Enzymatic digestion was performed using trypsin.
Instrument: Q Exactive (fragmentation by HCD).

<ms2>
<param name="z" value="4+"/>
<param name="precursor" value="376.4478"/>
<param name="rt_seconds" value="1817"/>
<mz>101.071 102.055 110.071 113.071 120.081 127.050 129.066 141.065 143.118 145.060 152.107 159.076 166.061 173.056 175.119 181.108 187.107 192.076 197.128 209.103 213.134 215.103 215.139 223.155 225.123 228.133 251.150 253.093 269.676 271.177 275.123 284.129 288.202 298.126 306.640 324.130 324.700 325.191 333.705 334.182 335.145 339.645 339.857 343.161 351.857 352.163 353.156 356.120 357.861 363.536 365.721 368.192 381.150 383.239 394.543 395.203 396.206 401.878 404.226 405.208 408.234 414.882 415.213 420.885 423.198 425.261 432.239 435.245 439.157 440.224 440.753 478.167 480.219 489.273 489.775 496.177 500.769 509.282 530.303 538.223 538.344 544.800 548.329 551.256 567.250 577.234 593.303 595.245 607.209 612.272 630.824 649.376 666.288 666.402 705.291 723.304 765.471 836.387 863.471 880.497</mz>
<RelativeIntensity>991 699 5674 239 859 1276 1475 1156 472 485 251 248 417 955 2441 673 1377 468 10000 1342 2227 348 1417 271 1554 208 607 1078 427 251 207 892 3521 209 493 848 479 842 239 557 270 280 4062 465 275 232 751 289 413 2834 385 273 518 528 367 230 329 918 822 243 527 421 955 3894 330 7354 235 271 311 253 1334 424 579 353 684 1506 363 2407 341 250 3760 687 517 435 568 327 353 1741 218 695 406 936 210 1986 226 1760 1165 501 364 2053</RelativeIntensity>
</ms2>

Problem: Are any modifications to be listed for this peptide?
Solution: Negative.

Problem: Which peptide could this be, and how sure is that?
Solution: {"ELGDAHDVQIHLR": "99%"}

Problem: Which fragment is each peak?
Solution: 425.261 y3, 110.071 immonium H, 339.857 y8(3+), 420.885 y11(3+), 538.344 y4, 288.202 y2, 363.536 y9(3+), 175.119 y1, 509.282 y8(2+), 213.134 y3(2+), 880.497 y7, 666.402 y5, 225.123 b2-H2O, 215.139 a2, 187.107 internal DV-CO, 209.103 internal AH, 440.753 y7(2+), 765.471 y6, 253.093 internal HD, 101.071 immonium Q, 173.056 internal GD, 649.376 y5-NH3, 401.878 y10(3+), 324.130 internal DAH, 325.191 y5-NH3(2+), 102.055 a1, 544.800 y9(2+), 181.108 internal AH-CO, 251.150 internal IH, 480.219 internal HDVQ, 383.239 y6(2+), 408.234 y3-NH3, 381.150 internal GDAH, 145.060 internal GD-CO, 343.161 internal DVQ, 269.676 y4(2+), 630.824 y11(2+), 863.471 y7-NH3, 500.769 y8-NH3(2+), 593.303 y10-H2O(2+), 215.103 internal DV, 423.198 internal AHDV, 439.157 internal DAHD, 223.155 internal IH-CO, 271.177 y2-NH3, 333.705 y5(2+), 432.239 y7-NH3(2+), 352.163 internal HDV, 228.133 internal VQ

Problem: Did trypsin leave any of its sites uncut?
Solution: Missed cleavages: none.

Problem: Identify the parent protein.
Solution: Coiled-coil domain-containing protein 141 (CCDC141, Q6ZP82), residues 816 to 828.